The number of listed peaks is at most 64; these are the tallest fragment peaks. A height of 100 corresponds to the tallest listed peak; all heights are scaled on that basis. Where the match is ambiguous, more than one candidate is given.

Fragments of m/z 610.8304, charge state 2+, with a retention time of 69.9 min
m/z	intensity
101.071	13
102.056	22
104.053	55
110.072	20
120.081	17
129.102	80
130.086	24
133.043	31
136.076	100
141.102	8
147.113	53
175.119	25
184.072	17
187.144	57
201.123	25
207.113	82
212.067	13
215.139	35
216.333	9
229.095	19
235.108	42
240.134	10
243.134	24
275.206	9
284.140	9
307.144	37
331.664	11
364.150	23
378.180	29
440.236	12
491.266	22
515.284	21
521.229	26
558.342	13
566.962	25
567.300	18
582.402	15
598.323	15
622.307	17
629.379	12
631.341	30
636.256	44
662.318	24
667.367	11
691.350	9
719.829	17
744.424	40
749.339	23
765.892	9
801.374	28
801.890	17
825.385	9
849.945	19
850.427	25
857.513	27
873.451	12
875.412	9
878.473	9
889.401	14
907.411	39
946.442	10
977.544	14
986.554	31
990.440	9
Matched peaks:
101.071: immonium Q
102.056: immonium E
129.102: y1-H2O
130.086: y1-NH3
136.076: immonium Y
147.113: y1
207.113: a2
235.108: b2
364.150: b3
631.341: y5
744.424: y6
857.513: y7
986.554: y8
Putative peptide: YAELIQNLEK
Match confidence: 0.45
Other candidates: YEALIQNLEK [0.30]
Probably mixed in: KGTDIM(+15.99)YTGTLDC(+57.02)WR (3+), giving y1 175.119, b5 515.284, y3 521.229, y4 636.256, b6 662.318, y5 749.339, b7 825.385, y7 907.411

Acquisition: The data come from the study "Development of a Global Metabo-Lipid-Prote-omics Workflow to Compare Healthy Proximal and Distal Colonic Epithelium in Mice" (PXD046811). The sample comes from Mus musculus. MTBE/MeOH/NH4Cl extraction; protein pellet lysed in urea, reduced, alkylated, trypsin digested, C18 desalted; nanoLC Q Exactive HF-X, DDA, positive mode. Sample conditions: genotype: wild type; health: healthy. Peptides were generated by digestion with trypsin. Which instrument and fragmentation? Q Exactive HF-X and HCD.